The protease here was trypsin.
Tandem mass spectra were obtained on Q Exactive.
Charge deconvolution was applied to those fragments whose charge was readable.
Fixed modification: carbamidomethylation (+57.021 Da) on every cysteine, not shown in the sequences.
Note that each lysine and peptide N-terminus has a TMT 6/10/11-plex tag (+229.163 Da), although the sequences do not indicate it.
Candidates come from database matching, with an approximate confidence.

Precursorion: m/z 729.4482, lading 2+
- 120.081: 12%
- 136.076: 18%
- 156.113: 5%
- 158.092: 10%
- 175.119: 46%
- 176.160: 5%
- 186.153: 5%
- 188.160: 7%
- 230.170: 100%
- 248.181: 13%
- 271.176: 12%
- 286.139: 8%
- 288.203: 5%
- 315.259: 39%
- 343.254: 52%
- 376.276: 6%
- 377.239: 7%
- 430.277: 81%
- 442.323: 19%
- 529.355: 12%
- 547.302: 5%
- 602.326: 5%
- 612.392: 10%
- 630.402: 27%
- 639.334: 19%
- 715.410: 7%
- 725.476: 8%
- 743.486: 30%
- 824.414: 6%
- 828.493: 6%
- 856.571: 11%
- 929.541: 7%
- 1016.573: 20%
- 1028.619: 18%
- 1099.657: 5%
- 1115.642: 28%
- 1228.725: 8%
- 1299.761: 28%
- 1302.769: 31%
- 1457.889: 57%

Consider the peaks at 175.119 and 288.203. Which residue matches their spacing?
The gap amounts to 113.084; the matching residue is leucine or isoleucine (L/I) at residue mass 113.084.

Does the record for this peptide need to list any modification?
No.

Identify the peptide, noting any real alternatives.
LSSLEAVVAALR
Chance of being right: 99%

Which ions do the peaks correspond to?
intact tag 230.17
y4 430.28
precursor 1457.89
b1 343.25
y1 175.12
a1 315.26
y11 1115.64
b4 630.40
b8 1028.62
y2-NH3 271.18
b4-H2O 612.39
y1-NH3 158.09
y8 828.49
b9 1099.66
y2 288.20

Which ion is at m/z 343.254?
The ion observed at m/z 343.254 is b1. It represents the first residue (L), charge 1+.